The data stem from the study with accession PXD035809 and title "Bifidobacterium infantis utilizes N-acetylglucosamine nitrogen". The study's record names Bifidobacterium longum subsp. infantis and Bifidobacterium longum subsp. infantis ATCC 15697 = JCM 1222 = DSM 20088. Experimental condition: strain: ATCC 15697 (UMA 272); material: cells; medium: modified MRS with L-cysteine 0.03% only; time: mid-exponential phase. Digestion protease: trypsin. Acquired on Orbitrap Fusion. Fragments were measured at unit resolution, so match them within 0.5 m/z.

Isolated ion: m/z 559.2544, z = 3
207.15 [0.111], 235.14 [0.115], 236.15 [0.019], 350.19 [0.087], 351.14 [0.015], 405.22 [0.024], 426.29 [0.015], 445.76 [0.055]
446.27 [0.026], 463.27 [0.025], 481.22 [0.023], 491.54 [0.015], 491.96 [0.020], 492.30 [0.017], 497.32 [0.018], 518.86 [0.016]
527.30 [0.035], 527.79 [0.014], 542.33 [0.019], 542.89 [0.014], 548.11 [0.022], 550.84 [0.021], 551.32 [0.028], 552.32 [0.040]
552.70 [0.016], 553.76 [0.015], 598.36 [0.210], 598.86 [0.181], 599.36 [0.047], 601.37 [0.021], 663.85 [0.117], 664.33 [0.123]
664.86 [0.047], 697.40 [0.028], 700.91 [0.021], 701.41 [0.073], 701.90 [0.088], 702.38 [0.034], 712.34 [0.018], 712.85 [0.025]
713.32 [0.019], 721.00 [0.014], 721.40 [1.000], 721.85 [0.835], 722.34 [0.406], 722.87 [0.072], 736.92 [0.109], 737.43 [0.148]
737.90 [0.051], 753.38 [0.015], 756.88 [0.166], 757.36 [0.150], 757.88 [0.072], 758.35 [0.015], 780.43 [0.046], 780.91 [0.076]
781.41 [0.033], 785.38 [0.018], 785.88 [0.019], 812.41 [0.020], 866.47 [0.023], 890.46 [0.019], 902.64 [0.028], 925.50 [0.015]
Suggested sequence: YADMAAQLDEAAHNR [near certain]
Monoisotopic mass: 1674.7420 Da
Precursor error: -0.4 ppm
Intensity explained: 38%
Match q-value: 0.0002
Protein: Phosphoenolpyruvate carboxylase (Blon_0059, B7GSL1)
Measured neutral mass: 1674.741 Da
Order taken from the database: Q7-L8, E10-R15
Interpreted peaks: 207.15 [a2], 235.14 [b2], 350.19 [b3], 351.14 [b3 13C], 527.30 [y9(2+)], 551.32 [y5-NH3], 552.32 [b5], 598.36 [y11(2+)], 663.85 [y12(2+)], 697.40 [y6], 721.40 [y13(2+)], 756.88 [y14(2+)], 812.41 [y7]